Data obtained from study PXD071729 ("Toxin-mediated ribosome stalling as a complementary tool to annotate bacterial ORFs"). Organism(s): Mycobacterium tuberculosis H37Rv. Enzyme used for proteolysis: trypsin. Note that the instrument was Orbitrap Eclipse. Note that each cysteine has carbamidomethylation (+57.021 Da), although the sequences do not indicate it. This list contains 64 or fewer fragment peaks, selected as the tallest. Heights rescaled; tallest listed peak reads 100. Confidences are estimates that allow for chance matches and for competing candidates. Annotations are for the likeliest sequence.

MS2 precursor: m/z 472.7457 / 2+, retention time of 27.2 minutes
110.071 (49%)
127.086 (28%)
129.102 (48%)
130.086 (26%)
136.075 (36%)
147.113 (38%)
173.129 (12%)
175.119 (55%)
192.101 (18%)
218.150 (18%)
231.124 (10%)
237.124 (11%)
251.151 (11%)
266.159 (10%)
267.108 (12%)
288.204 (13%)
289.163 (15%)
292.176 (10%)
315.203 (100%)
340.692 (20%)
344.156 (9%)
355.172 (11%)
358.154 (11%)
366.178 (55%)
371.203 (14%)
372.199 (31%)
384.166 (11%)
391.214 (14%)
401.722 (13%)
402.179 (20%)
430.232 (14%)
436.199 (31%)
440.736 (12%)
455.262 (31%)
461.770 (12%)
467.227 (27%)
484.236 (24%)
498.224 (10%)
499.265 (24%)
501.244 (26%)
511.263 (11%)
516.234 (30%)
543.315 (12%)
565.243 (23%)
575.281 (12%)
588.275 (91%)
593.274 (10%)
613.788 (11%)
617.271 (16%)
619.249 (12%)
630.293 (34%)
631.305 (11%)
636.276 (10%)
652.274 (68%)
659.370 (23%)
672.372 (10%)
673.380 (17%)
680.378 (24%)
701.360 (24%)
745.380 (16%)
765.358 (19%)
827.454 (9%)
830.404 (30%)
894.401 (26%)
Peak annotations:
  110.071 immonium H
  129.102 y1-H2O
  130.086 y1-NH3
  136.075 immonium Y
  147.113 y1
  218.150 y2
  237.124 a2
  315.203 y3
  340.692 y6 2+
  355.172 b6-H2O 2+
  366.178 HID internal
  384.166 b3-H2O
  391.214 y7 2+
  402.179 b3
  430.232 y4
  467.227 THID internal
  543.315 y5
  630.293 b5
  680.378 y6
Candidate: YTHIDPAK
Confidence: 0.99
Could also be: none
Formula: C43H65N11O13; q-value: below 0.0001; Source protein: dCTP deaminase, dUMP-forming (dcd, P9WP17); Organism: Mycobacterium tuberculosis; Measured neutral mass: 943.477 Da; Residues whose order the peaks leave open: none